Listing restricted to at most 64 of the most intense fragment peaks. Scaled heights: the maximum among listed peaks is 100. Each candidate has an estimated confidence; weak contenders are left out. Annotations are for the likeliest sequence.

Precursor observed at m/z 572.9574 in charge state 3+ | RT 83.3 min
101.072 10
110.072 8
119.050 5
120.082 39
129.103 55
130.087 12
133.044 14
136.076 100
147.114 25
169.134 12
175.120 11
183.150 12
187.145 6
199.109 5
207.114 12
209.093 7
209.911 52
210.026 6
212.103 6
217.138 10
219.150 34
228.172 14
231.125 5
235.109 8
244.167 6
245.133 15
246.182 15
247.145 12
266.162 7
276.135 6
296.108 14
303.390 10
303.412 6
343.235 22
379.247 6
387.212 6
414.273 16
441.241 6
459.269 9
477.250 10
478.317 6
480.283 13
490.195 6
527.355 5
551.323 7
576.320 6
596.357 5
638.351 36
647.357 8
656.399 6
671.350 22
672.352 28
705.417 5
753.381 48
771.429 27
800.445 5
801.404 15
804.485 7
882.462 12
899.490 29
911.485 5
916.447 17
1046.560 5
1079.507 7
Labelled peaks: 147.114 = y1, 246.182 = y2, 480.283 = y4, 551.323 = y5, 753.381 = y7, 916.447 = y8, 266.162 = b2, 379.247 = b3, 478.317 = b4, 638.351 = b5, 801.404 = b6, 1079.507 = b8, 129.103 = y1-H2O, 130.087 = y1-NH3, 228.172 = y2-H2O, 110.072 = imm H, 120.082 = imm F, 133.044 = imm C(cam), 136.076 = imm Y
Assignment: KHLVC[+57.0215]YYDSASFVK
How sure: very strong
Modified residues: carbamidomethylation on C5
Elemental formula: C79H117N19O22S
Calculated monoisotopic mass: 1715.8341 Da
Bond coverage: 11 of 13
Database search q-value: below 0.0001
Observed mass: 1715.850 Da
Looks chimeric with: VFQDEIAPVK, charge 2, m/z 573.32; its peaks: 247.145 = b2, 343.235 = y3, 414.273 = y4, 527.355 = y5, 656.399 = y6, 771.429 = y7, 899.490 = y8, 1046.560 = y9

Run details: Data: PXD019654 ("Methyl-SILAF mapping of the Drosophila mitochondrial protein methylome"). Sample source (organism): Drosophila melanogaster. Digestion protease: trypsin. Fragmentation used: HCD.